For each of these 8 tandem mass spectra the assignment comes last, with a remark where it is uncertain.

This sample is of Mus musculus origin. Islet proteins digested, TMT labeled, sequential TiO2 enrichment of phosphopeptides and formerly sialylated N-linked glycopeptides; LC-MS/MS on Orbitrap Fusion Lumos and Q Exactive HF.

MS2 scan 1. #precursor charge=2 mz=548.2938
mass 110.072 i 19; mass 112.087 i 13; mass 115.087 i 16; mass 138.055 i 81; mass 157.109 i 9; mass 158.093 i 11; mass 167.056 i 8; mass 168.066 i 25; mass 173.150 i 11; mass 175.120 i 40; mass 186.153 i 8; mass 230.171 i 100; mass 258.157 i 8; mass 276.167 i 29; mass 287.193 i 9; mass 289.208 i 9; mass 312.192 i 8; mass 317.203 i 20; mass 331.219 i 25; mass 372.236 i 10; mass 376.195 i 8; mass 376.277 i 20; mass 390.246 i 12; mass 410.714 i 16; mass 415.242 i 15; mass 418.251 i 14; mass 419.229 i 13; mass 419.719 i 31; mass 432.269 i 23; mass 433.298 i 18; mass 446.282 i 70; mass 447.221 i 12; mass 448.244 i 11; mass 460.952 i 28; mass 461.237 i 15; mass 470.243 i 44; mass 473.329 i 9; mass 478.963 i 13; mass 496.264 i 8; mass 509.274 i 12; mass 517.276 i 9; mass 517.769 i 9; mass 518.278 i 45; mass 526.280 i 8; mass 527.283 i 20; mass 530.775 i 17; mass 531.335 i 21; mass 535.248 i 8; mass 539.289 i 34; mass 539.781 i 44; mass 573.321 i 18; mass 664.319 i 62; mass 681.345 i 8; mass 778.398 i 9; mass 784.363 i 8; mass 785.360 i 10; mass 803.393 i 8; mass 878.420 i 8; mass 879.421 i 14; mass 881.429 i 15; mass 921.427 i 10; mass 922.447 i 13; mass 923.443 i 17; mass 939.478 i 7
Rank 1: [+229.1629]-SMTN[+0.9840]RTR
Estimated confidence: 99%
Modified residues: a TMT 6/10/11-plex tag on the N-terminus and deamidation on N4
Measured neutral mass: 1094.573 Da
Fragment matches: y1 (175.120), y2 (276.167), y3 (432.269), b1 (317.203), b2 (448.244), b4 (664.319), b5 2+ (410.714), b6 2+ (461.237), y1-H2O (157.109), y1-NH3 (158.093), y2-H2O (258.157), y3-NH3 (415.242), b5-NH3 (803.393), a1 (289.208), parent-H2O 2+ (539.289), parent-NH3 2+ (539.781), imm R-NH3 (112.087), cleaved tag (230.171)

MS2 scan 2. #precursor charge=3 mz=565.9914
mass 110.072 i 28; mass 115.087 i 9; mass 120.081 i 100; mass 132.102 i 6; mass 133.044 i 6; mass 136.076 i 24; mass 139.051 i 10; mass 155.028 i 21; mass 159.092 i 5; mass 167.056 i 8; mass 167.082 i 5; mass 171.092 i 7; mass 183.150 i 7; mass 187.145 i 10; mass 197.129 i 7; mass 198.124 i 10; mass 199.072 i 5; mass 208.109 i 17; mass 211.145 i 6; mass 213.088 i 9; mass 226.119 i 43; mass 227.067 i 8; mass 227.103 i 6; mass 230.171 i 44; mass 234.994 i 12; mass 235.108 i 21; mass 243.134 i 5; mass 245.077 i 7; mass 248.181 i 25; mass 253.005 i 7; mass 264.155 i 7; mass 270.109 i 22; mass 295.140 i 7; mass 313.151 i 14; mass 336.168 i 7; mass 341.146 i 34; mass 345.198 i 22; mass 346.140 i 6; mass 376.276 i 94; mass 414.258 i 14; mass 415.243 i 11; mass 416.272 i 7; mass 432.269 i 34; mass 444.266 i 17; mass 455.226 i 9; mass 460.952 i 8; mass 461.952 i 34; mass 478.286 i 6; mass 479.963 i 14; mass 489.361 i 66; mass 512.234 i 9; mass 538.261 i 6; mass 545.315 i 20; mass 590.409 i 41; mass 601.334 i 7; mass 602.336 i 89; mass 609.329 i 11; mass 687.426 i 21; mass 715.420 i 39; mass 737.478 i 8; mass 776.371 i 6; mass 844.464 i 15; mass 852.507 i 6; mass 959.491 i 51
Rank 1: [+229.1629]-N[+0.9840]VTGLEN[+0.9840]FTLK[+229.1629]
Estimated confidence: 99%
Modified residues: a TMT 6/10/11-plex tag on the N-terminus, deamidation on N1, deamidation on N7 and a TMT 6/10/11-plex tag on K11
Measured neutral mass: 1694.952 Da
Fragment matches: y1 (376.276), y2 (489.361), y3 (590.409), y4 (737.478), y5 (852.507), b1 (345.198), b2 (444.266), b3 (545.315), b4 (602.336), b5 (715.420), b6 (844.464), b7 (959.491), a2 (416.272), a5 (687.426), int(EN[+0.9840]-H2O) (227.067), int(LE) (243.134), int(EN[+0.9840]) (245.077), imm F (120.081), cleaved tag (230.171)

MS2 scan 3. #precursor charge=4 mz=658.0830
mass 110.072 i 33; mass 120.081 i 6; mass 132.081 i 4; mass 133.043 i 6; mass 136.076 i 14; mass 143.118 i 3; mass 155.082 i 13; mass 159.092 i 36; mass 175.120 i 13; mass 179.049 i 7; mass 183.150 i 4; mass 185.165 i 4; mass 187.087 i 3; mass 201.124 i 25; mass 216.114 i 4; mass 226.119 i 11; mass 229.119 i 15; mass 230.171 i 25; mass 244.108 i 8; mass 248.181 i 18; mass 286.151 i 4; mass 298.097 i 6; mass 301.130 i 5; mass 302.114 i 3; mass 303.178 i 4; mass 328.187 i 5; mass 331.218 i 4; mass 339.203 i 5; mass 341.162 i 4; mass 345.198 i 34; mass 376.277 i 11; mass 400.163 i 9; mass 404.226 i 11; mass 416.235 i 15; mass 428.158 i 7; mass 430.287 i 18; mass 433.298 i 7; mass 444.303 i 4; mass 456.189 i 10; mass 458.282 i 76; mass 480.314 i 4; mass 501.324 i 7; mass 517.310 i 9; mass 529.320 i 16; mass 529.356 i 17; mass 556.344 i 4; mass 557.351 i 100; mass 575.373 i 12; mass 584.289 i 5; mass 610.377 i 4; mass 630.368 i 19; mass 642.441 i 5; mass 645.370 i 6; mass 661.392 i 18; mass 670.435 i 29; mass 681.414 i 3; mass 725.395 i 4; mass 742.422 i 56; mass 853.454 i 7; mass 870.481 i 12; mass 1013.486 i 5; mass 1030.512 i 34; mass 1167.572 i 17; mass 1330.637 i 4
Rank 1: [+229.1629]-DLVIPGWN[+0.9840]SSYHC[+57.0215]QPQITQR
Estimated confidence: 98%
Modified residues: a TMT 6/10/11-plex tag on the N-terminus, deamidation on N8 and carbamidomethylation on C13
Measured neutral mass: 2628.303 Da
Fragment matches: y1 (175.120), y2 (303.178), y3 (404.226), y4 (517.310), y5 (645.370), y6 (742.422), y7 (870.481), y8 (1030.512), y9 (1167.572), y9 2+ (584.289), y10 (1330.637), b1 (345.198), b2 (458.282), b3 (557.351), b4 (670.435), y2-NH3 (286.151), y6-NH3 (725.395), y7-NH3 (853.454), y8-NH3 (1013.486), a2 (430.287), a3 (529.356), a4 (642.441), int(PG) (155.082), int(GW-CO) (216.114), int(QP) (226.119), int(GW) (244.108), int(HC[+57.0215]) (298.097), int(YH) (301.130), int(WN[+0.9840]) (302.114), int(PQI) (339.203), int(PGW) (341.162), int(PGWN[+0.9840]) (456.189), imm H (110.072), imm C(cam) (133.043), imm Y (136.076), imm W (159.092), cleaved tag (230.171)

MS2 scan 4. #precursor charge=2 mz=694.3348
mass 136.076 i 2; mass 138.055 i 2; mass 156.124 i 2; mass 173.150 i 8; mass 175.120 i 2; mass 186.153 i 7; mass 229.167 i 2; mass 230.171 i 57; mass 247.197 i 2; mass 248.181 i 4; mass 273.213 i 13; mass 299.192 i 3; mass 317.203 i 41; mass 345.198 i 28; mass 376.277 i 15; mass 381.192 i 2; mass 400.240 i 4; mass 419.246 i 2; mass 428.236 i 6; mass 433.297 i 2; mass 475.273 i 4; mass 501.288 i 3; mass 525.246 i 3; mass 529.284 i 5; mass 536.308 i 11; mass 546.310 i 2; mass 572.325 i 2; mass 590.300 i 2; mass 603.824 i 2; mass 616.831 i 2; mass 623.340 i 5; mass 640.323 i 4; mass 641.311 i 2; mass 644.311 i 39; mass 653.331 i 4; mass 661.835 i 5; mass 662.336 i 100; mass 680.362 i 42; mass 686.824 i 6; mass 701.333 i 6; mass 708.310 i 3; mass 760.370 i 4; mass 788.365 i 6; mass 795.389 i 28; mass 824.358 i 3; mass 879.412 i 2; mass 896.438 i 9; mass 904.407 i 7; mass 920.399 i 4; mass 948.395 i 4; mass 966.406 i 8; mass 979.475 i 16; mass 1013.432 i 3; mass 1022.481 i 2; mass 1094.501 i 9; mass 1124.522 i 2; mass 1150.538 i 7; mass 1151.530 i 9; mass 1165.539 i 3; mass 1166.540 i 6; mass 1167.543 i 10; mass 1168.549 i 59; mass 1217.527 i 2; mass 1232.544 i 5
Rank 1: [+229.1629]-DM[+15.9949]TN[+0.9840]GSC[+57.0215]K[+229.1629]
Estimated confidence: 99%
Modified residues: a TMT 6/10/11-plex tag on the N-terminus, oxidation on M2, deamidation on N4, carbamidomethylation on C7 and a TMT 6/10/11-plex tag on K8
Measured neutral mass: 1386.655 Da
Fragment matches: y1 (376.277), y2 (536.308), y3 (623.340), y4 (680.362), y5 (795.389), y6 (896.438), b1 (345.198), b4 (708.310), y6-NH3 (879.412), y7-CH4SO (979.475), b2-CH4SO (428.236), b3-CH4SO (529.284), b4-CH4SO (644.311), b5-CH4SO (701.333), b6-CH4SO (788.365), b7-CH4SO (948.395), a1 (317.203), parent-CH4SO 2+ (662.336), cleaved tag (230.171)

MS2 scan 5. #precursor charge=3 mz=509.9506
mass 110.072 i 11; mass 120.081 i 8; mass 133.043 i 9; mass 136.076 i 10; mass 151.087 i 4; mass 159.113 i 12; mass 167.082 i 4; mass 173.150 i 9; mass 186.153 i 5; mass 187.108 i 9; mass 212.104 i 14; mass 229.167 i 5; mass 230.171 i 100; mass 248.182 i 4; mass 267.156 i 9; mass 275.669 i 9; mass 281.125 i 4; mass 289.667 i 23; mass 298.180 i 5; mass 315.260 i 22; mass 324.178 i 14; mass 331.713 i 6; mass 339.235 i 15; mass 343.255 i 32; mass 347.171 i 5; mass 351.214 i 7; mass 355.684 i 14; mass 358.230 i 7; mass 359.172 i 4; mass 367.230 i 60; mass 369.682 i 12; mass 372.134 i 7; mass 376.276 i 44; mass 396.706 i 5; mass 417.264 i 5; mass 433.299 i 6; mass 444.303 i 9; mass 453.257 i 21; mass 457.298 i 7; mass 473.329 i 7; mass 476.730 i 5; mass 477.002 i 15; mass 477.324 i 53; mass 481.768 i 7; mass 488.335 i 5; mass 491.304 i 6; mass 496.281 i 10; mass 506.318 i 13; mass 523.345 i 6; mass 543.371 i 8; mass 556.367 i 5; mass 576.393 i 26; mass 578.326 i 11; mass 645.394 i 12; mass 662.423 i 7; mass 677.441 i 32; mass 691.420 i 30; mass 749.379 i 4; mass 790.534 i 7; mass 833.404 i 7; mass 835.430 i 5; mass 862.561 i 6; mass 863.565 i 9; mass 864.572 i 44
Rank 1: [+229.1629]-HPNC[+57.0215]VN[+0.9840]VTK[+229.1629]
Estimated confidence: 99%
Modified residues: a TMT 6/10/11-plex tag on the N-terminus, carbamidomethylation on C4, deamidation on N6 and a TMT 6/10/11-plex tag on K9
Measured neutral mass: 1526.830 Da
Fragment matches: y1 (376.276), y2 (477.324), y3 (576.393), y4 (691.420), b1 (367.230), b3 (578.326), b3 2+ (289.667), b4 2+ (369.682), b6 2+ (476.730), a1 (339.235), int(PNC[+57.0215]) (372.134), imm H (110.072), imm C(cam) (133.043), cleaved tag (230.171)

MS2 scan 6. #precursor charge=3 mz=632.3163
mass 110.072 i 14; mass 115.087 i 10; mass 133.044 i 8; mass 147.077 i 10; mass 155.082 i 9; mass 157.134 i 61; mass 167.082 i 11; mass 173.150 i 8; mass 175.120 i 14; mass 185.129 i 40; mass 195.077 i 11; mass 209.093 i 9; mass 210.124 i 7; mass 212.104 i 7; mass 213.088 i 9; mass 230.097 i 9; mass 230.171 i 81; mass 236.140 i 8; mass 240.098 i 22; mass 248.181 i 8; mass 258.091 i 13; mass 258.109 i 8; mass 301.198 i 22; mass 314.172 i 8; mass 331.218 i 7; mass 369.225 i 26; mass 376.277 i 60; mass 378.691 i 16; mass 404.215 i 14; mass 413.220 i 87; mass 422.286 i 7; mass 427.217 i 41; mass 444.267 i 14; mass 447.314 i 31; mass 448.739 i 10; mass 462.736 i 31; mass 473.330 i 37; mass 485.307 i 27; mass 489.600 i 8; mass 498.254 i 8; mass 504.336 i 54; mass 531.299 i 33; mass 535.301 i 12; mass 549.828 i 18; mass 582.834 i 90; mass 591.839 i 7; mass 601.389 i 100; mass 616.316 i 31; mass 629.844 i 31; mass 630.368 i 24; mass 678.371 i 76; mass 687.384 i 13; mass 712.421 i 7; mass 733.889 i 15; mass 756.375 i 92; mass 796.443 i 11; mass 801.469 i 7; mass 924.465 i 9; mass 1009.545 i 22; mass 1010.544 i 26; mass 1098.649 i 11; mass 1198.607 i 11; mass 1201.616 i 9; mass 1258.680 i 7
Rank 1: [+229.1629]-VN[+0.9840]GDAS[+79.9663]PAAAEPGAK[+229.1629] with an M+1 precursor
Estimated confidence: 99%
Modified residues: a TMT 6/10/11-plex tag on the N-terminus, deamidation on N2, phosphorylation on S6 and a TMT 6/10/11-plex tag on K15
Measured neutral mass: 1893.927 Da (M+1 peak)
Fragment matches: y1 (376.277), y2 (447.314), y3 (504.336), y4 (601.389), y4 2+ (301.198), y6 (801.469), b2 (444.267), b4 (616.316), y5-H2O (712.421), b6-H3PO4 (756.375), b8-H3PO4 (924.465), cleaved tag (230.171)

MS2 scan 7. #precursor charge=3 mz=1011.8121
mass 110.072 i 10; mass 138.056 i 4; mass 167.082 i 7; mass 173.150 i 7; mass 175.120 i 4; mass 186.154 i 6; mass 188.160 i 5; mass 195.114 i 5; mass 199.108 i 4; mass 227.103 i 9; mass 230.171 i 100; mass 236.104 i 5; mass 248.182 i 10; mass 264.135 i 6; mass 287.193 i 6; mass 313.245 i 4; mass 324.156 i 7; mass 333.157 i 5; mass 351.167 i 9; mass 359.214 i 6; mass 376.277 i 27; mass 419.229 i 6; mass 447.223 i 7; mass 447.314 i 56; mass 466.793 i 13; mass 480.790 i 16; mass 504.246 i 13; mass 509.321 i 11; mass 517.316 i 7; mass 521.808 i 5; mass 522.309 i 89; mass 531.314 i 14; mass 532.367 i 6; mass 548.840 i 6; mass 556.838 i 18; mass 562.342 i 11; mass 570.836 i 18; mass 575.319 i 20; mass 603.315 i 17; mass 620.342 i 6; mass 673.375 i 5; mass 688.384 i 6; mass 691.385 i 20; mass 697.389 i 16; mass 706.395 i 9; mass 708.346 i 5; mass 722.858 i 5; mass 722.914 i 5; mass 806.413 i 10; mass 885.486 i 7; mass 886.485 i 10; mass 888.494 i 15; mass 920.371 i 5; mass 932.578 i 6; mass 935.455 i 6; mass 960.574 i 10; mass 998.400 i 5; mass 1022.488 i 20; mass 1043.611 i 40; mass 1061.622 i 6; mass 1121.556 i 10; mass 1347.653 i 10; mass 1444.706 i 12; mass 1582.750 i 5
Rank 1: [+229.1629]-GC[+57.0215]GVK[+229.1629]T[+79.9663]PPSS[+79.9663]PPEVSEDEDAK[+229.1629]
Estimated confidence: 70%
Runners-up: [+229.1629]-GC[+57.0215]GVK[+229.1629]T[+79.9663]PPS[+79.9663]SPPEVSEDEDAK[+229.1629] [15%]; [+229.1629]-GC[+57.0215]GVK[+229.1629]TPPS[+79.9663]S[+79.9663]PPEVSEDEDAK[+229.1629] [10%]
Measured neutral mass: 3032.414 Da
Fragment matches for the first candidate: y1 (376.277), y2 (447.314), y3 (562.342), y4 (691.385), y5 (806.413), y6 (935.455), y7 (1022.488), y8 (1121.556), y10 (1347.653), y11 (1444.706), y11 2+ (722.858), b1 (287.193), b2 (447.223), b3 (504.246), b4 (603.315), b5 (960.574), b5 2+ (480.790), y4-H2O (673.375), b6-H3PO4 (1043.611), b6-H3PO4 2+ (522.309), b7-H3PO4 2+ (570.836), a2 (419.229), a4 (575.319), a5 (932.578), int(PP) (195.114), int(PE-CO) (199.108), int(PE) (227.103), int(PPE) (324.156), cleaved tag (230.171)

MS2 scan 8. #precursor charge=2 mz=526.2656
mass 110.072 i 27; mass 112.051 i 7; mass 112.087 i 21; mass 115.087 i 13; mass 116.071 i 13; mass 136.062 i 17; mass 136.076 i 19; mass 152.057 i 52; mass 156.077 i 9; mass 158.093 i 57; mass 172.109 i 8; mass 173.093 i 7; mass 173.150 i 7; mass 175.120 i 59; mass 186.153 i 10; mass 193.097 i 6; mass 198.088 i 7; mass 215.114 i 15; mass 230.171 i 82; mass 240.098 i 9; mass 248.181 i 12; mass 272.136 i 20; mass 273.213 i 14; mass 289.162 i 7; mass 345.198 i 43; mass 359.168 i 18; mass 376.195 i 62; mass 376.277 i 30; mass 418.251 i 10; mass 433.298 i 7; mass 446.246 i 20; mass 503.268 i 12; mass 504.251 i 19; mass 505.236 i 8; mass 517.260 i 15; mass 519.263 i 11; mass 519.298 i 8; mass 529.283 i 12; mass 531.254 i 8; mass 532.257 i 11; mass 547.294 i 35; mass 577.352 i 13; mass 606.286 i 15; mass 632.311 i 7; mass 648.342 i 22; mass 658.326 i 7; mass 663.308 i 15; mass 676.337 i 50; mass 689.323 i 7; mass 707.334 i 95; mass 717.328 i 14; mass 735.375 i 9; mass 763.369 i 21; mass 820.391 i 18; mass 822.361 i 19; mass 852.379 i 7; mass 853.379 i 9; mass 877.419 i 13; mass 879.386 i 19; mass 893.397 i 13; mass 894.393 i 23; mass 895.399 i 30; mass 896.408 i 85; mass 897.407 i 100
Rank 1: [+229.1629]-N[+0.9840]TTESGGR
Estimated confidence: 99%
Modified residues: a TMT 6/10/11-plex tag on the N-terminus and deamidation on N1
Measured neutral mass: 1050.517 Da
Fragment matches: y1 (175.120), y3 (289.162), y4 (376.195), y5 (505.236), y6 (606.286), y7 (707.334), b1 (345.198), b2 (446.246), b3 (547.294), b4 (676.337), b5 (763.369), b6 (820.391), b7 (877.419), y1-NH3 (158.093), y2-NH3 (215.114), y3-NH3 (272.136), y4-NH3 (359.168), y7-H2O (689.323), b3-H2O (529.283), b4-H2O (658.326), a2 (418.251), a3 (519.298), a4 (648.342), a5 (735.375), parent-H2O 2+ (517.260), imm R-NH3 (112.087), cleaved tag (230.171)